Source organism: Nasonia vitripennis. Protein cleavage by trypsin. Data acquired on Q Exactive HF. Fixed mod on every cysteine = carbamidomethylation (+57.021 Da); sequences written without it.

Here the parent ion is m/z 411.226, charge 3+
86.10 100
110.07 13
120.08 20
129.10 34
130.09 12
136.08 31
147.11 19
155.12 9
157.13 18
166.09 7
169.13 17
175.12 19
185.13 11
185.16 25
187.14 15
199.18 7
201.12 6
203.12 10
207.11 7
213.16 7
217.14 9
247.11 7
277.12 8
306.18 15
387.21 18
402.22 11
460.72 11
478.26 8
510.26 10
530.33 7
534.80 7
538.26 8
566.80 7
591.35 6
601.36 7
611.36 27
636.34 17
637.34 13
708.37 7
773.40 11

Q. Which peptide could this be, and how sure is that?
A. VLVM(ox)HGGLFSR
Conf.: almost certain, 99%

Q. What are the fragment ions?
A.
- 86.10: Imm-L/I
- 110.07: Imm-H
- 120.08: Imm-F
- 175.12: y(1)
- 185.16: a(2)
- 213.16: b(2)
- 387.21: y(7)^2+
- 460.72: y(8)^2+
- 478.26: y(9)-64^2+
- 510.26: y(9)^2+
- 534.80: y(10)-64^2+
- 566.80: y(10)^2+
- 636.34: y(6)
- 773.40: y(7)

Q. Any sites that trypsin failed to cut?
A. No missed sites.